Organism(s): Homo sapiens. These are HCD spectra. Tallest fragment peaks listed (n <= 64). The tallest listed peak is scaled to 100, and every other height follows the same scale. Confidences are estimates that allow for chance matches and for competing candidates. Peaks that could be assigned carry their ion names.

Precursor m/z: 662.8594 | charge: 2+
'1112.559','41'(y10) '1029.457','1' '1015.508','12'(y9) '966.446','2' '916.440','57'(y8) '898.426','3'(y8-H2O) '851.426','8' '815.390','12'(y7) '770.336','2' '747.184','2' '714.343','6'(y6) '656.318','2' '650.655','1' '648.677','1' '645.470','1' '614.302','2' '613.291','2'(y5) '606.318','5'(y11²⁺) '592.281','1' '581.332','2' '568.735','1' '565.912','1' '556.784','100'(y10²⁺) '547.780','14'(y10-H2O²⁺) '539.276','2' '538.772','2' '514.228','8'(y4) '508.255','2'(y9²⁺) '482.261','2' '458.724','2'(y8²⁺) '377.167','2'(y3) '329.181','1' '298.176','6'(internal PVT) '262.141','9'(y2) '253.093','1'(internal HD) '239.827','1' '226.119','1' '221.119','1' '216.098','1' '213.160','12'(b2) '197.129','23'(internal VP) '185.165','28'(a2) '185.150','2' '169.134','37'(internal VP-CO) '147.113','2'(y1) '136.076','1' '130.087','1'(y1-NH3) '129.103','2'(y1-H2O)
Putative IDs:
1. IVPVTTTVHDDK 99%
Modifications: none
Theoretical neutral mass: 1323.7034 Da
Explained intensity: 90%
Protein match: 3-ketoacyl-CoA thiolase, peroxisomal (ACAA1, P09110)
Residues: 223-234